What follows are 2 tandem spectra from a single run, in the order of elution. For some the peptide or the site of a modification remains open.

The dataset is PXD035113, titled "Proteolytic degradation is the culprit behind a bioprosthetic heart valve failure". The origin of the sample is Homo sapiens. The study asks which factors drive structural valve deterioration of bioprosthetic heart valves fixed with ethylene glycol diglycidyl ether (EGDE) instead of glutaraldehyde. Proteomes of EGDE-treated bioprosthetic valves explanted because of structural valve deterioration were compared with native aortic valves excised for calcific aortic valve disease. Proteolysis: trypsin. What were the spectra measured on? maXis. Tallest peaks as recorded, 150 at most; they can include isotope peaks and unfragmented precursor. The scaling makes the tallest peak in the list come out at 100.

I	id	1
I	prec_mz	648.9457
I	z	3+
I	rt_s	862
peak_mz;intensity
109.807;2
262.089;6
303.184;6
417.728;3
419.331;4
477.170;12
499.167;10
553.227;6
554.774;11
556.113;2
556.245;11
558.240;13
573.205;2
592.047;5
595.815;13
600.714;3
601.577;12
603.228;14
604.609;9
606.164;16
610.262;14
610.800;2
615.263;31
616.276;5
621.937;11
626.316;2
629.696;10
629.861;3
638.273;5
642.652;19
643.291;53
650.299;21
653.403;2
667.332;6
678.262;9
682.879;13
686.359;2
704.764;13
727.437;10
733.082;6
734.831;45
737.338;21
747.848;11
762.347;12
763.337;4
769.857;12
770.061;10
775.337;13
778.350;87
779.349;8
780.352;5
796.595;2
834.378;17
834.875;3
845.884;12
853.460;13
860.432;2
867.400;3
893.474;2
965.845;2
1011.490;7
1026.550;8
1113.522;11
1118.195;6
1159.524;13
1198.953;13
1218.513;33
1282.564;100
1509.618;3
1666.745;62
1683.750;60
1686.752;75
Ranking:
#1 TC(+57.02)QSWSSM(+15.99)TPHWHQR	90%
Calculated monoisotopic mass: 1943.8155 Da; Explained intensity: 39%; Protein: Apolipoprotein(a) (LPA, P08519)
Fragment assignments: b2 (262.089), y2 (303.184), b4 (477.170), y14+++ (615.263), y4 (626.316), y11++ (734.831), y12++ (778.350), y6 (860.432), y10 (1282.564), y13-NH3 (1666.745), y13 (1683.750)

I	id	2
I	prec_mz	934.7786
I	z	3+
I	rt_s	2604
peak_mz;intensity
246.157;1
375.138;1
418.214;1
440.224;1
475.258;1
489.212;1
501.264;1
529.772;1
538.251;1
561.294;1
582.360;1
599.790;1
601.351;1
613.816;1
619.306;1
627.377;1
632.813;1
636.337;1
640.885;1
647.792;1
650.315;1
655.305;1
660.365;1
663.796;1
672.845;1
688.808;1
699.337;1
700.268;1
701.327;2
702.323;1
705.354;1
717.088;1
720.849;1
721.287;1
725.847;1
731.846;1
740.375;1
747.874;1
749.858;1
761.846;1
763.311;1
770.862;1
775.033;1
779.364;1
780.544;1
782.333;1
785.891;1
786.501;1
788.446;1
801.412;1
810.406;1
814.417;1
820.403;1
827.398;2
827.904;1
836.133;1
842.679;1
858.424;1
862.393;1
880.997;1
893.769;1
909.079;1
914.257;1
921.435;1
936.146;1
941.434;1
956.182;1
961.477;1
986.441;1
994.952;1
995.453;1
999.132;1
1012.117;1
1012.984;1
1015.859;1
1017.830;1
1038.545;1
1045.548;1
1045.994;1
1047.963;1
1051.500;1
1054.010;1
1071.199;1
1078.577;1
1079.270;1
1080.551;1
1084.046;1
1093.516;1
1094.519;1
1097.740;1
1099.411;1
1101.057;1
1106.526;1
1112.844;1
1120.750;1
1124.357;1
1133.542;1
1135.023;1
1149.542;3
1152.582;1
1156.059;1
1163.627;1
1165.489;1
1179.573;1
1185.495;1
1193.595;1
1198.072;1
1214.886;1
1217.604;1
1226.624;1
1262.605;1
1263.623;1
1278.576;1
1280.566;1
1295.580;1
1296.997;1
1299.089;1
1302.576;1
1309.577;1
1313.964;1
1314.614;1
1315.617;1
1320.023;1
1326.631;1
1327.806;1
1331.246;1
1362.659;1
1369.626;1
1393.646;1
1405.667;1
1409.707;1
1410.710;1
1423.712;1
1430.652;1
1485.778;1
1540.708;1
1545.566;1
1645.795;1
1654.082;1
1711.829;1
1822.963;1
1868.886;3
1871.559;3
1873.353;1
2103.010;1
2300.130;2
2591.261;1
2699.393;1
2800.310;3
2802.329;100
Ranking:
#1 DVC(+57.02)KNYAEAKDVFLGMFLYEYAR	60%
Fragment assignments: y2 (246.157), b3 (375.138), y8-NH3++ (538.251), b11++ (647.792), b12-NH3++ (688.808), y5 (701.327), y11++ (705.354), b13-H2O++ (761.846), b6-NH3 (763.311), b13++ (770.862), y6 (814.417), b14++ (827.398), b14++ isotope (827.904), b16++ (921.435), y7 (961.477), b17-NH3++ (986.441), b17++ (994.952), b18++ (1051.500), y9 (1149.542), y10 (1262.605), b22++ (1314.614), b12 (1393.646), y11 (1409.707), y11 isotope (1410.710), b13 (1540.708), y19 (2300.130), precursor (2802.329)